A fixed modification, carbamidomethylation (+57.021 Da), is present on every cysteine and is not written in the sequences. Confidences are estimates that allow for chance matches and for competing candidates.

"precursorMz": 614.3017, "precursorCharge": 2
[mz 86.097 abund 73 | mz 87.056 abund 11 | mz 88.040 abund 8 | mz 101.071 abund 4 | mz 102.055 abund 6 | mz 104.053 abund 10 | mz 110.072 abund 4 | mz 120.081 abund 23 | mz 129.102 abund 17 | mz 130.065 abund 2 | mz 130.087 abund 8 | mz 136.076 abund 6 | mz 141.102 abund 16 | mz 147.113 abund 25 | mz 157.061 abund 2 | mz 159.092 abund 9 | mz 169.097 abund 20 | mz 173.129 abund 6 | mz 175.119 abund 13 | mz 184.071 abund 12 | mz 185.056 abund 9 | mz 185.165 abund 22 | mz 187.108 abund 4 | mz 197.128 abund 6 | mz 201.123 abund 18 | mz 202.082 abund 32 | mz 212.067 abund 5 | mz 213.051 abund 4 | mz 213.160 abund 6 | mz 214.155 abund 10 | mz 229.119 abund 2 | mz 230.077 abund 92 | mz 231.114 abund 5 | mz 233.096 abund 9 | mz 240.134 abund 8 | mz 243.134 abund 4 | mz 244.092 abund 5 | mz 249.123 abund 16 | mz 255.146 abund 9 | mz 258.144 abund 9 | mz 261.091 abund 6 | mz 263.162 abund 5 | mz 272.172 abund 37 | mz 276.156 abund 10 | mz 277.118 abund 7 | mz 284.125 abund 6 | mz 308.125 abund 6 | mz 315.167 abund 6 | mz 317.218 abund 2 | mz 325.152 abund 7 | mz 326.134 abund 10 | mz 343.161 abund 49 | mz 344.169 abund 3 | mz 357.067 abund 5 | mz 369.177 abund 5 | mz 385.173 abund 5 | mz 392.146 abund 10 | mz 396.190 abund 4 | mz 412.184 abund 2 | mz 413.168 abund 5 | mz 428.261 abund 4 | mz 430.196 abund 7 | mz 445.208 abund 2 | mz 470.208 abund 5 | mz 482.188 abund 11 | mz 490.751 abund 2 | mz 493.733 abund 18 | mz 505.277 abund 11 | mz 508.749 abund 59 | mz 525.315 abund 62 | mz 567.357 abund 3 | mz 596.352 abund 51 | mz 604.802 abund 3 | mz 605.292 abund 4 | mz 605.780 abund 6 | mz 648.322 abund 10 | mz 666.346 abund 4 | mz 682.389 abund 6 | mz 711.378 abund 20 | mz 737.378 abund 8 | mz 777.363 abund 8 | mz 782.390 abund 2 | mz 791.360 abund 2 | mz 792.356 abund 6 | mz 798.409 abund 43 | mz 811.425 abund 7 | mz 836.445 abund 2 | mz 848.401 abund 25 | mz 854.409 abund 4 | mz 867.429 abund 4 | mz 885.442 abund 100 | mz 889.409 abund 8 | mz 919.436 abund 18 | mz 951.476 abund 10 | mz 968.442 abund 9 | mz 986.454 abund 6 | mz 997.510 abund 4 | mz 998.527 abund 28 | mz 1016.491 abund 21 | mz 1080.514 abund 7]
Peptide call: NDLSSDAPGVPR
Match confidence: 0.99
Other contenders: nothing close
Mods: none
Molecular formula: C50H82N16O20
Source protein: Cyclic AMP-responsive element-binding protein 1 (CREB1, P16220)
Organism: Homo sapiens
Order not fixed by the main ion series: N1-D2, G9-V10
Interpreted peaks: 86.097 is Imm-L/I | 87.056 is a1+ | 88.040 is Imm-D | 141.102 is int(AP-CO) | 169.097 is int(AP) | 173.129 is int(LS-CO) | 175.119 is y1+ | 197.128 is int(VP) | 201.123 is int(LS) | 202.082 is a2+ | 212.067 is b2-H2O+ | 213.051 is b2-NH3+ | 229.119 is int(DL) | 230.077 is b2+ | 255.146 is y2-NH3+ | 272.172 is y2+ | 284.125 is int(DAP) | 315.167 is a3+ | 325.152 is b3-H2O+ | 326.134 is b3-NH3+ | 343.161 is b3+ | 412.184 is b4-H2O+ | 413.168 is b4-NH3+ | 428.261 is y4+ | 430.196 is b4+ | 525.315 is y5+ | 596.352 is y6+ | 605.292 is p-H2O++ | 711.378 is y7+ | 798.409 is y8+ | 867.429 is y9-H2O+ | 885.442 is y9+ | 998.527 is y10+
Probably co-isolated: LVPAAEGEDSLK/2 at m/z 614.82, with 147.113 is y1+ | 213.160 is b2+ | 648.322 is y6+ | 777.363 is y7+ | 848.401 is y8+ | 919.436 is y9+ | 1016.491 is y10+

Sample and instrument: The sample originates from Homo sapiens. Fragmentation | HCD.